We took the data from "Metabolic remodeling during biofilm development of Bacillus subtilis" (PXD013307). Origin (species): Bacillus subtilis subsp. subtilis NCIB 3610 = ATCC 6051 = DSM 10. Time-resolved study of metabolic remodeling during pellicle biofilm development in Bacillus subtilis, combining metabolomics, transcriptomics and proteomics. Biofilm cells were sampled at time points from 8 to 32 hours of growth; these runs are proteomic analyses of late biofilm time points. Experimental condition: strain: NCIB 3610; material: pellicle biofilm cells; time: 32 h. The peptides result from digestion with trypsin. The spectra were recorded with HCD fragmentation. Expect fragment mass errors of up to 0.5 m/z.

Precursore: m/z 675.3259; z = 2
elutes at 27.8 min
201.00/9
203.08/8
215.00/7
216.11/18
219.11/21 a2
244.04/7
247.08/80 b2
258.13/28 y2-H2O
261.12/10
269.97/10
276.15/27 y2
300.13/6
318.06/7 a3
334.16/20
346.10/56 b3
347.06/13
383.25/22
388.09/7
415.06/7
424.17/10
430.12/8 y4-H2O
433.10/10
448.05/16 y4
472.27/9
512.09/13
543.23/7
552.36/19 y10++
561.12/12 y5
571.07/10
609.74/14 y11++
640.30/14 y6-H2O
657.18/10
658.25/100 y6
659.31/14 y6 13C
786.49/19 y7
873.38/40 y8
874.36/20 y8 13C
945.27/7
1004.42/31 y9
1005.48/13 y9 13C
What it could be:
* MDVMSKPLGDEK (confidence 0.99)
Precursor error: +0.4 ppm
Matched intensity: 71%
Bonds covered: 9 of 11
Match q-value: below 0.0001
Source protein: Putative ATP-binding protein YdiF (ydiF, O05519)
Protein positions: 299-310
Taxon: Bacillus subtilis
Order not shown by the fragments: G9-D10, E11-K12